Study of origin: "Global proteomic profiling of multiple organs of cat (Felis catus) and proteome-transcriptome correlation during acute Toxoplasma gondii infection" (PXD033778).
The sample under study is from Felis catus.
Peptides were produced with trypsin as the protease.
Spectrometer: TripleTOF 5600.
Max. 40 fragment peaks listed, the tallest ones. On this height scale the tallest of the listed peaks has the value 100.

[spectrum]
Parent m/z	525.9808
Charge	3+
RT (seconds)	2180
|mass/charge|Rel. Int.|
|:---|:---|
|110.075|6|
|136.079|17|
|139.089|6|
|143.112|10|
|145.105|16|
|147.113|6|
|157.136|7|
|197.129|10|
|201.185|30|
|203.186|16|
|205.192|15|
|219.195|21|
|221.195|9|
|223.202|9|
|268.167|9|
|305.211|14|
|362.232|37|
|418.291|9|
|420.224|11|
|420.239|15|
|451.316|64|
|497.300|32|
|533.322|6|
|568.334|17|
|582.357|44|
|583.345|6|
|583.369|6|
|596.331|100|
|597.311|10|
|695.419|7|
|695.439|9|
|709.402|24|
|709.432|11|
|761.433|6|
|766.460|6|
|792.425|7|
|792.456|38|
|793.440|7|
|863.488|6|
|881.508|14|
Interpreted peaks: 305.21: intact tag, 362.23: b1, 451.32: y1, 497.30: a2, 568.33: a3, 582.36: y2, 596.33: b3, 695.44: y3, 792.46: b5-H2O, 863.49: b6-H2O
Best match: (itraq8)-GYALTALMK(itraq8), 50%; else (itraq8)-GYALTAIMK(itraq8), 50%
The I/L forms fit the peaks equally well.
Precursor neutral mass: 1574.921 Da